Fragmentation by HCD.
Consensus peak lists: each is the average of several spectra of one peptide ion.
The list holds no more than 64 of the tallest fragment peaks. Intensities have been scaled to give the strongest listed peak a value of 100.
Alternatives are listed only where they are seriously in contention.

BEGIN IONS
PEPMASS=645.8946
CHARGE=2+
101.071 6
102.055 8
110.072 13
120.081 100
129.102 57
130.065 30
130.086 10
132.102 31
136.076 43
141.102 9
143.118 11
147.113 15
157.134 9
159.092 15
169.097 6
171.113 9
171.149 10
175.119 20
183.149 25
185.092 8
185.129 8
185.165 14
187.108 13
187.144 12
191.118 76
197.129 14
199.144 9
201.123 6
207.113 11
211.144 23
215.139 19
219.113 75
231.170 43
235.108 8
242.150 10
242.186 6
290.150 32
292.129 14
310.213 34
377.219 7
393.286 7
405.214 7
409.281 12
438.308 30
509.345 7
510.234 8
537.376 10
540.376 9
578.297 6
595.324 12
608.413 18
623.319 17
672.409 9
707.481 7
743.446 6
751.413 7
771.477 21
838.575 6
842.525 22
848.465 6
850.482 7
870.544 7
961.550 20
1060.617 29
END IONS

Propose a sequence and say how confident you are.
AFAYGLKPIVVI 0.99

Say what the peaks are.
m/z 120.081: Imm-F
m/z 191.118: a2
m/z 219.113: b2
m/z 136.076: Imm-Y
m/z 231.170: y2
m/z 310.213: PIV internal
m/z 290.150: b3
m/z 132.102: y1
m/z 438.308: KPIV internal
m/z 1060.617: b10
m/z 183.149: PI-CO internal
m/z 211.144: PI internal
m/z 961.550: b9
m/z 623.319: b6
m/z 292.129: AYG internal
m/z 409.281: PIVV internal
m/z 595.324: a6
m/z 207.113: AY-CO internal
m/z 143.118: GL-CO internal
m/z 171.149: VV-CO internal
m/z 171.113: GL internal
m/z 199.144: VV internal
m/z 540.376: y5
m/z 510.234: b5
m/z 235.108: AY internal
m/z 405.214: AYGL internal
m/z 751.413: b7
m/z 848.465: b8
m/z 242.186: LK internal
m/z 838.575: y8

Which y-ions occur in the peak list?
y1, y2, y5 and y8.

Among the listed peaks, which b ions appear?
b2, b3, b5, b6, b7, b8, b9 and b10.